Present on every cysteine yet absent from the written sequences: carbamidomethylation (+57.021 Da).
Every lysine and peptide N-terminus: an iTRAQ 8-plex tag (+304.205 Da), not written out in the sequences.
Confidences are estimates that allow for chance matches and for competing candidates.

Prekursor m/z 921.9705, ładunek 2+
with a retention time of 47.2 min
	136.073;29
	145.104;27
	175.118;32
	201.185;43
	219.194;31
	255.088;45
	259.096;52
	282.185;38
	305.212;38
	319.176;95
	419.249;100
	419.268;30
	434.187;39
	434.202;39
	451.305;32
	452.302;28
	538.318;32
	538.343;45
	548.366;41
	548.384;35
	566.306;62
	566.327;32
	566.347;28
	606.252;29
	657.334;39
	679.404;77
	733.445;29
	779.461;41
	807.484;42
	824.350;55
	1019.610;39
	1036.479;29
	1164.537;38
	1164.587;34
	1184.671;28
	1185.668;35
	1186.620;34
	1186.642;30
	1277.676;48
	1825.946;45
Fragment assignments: 175.118 (y(1) +R) | 319.176 (y(3) +SG) | 434.202 (y(4) +D) | 606.252 (y(6) +GD) | 824.350 (y(8) +FA) | 1036.479 (y(10) +LV) | 1164.587 (y(11) +Q) | 1277.676 (y(12) +I) | 419.249 (b(1) +N) | 566.327 (b(2) +F) | 679.404 (b(3) +I) | 807.484 (b(4) +Q) | 1019.610 (b(6) +LV) | 538.318 (a(2)) | 305.212 (cleaved tag)
Proposed sequence: NFIQLVFAGDDSGR, probability 99%
Matched intensity: 44%
Bond coverage: 9 of 13
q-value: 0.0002
Measured neutral mass: 1841.926 Da

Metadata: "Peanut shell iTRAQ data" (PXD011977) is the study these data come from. The sample under study is from Arachis hypogaea. The sample: run type: fraction series; material: shell; extract: high-pH reversed-phase peptide fraction; itraq channels: mixed treatment conditions. Protein digestion was performed with trypsin. Recorded on TripleTOF 5600.